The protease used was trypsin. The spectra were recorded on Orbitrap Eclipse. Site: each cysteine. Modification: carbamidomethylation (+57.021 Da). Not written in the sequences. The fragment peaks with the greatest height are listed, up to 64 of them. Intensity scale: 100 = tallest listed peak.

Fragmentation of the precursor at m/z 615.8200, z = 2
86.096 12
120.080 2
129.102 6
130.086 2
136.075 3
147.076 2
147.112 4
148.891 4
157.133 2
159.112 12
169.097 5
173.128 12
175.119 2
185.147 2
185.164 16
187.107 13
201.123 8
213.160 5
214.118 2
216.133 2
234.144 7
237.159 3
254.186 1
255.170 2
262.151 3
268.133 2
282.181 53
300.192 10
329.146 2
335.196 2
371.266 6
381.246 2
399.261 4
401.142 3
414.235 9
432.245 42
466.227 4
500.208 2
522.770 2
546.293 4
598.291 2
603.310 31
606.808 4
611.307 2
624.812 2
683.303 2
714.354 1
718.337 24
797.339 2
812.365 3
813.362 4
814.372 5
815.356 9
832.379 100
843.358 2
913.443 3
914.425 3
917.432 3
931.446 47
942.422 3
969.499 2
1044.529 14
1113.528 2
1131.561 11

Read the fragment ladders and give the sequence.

In neutral form, the 2+ precursor at m/z 615.8200 has a mass of 1229.625 Da.

y series from the C-terminal end, starting value H2O + H+ (19.018):
y1 147.112: +128.094 = K
y2 234.144: +87.032 = S
y3 335.196: +101.052 = T
y4 432.245: +97.049 = P
y5 546.293: +114.048 = N
y6 603.310: +57.017 = G
y7 718.337: +115.027 = D
y8 832.379: +114.042 = N
y9 931.446: +99.067 = V
y10 1044.529: +113.083 = L/I
y11 1131.561: +87.032 = S
Going from the last y ion to the whole peptide (MH+): 99.07 = V

b series, read from the N-terminus, starting from a proton (1.007):
b2 187.107: +186.100 = maybe S + V; order not shown
b3 300.192: +113.085 = L/I
b4 399.261: +99.069 = V

VSLVNDGNPTSK is the matched peptide, and its calculated mass is 1229.625 Da. Note that the steps do not separate L from I.

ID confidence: 0.99
Fragment assignments:
147.112 → y1
234.144 → y2
335.196 → y3
432.245 → y4
546.293 → y5
603.310 → y6
718.337 → y7
832.379 → y8
931.446 → y9
466.227 → y9(2+)
1044.529 → y10
522.770 → y10(2+)
1131.561 → y11
187.107 → b2
300.192 → b3
399.261 → b4
129.102 → y1-H2O
130.086 → y1-NH3
216.133 → y2-H2O
414.235 → y4-H2O
814.372 → y8-H2O
815.356 → y8-NH3
913.443 → y9-H2O
914.425 → y9-NH3
169.097 → b2-H2O
282.181 → b3-H2O
381.246 → b4-H2O
611.307 → b6-NH3
159.112 → a2
371.266 → a4
606.808 → parent-H2O(2+)
173.128 → internal SL-CO
185.164 → internal LV-CO
201.123 → internal SL
213.160 → internal LV
214.118 → internal VN
329.146 → internal VND
401.142 → internal NDGN
86.096 → Imm-L/I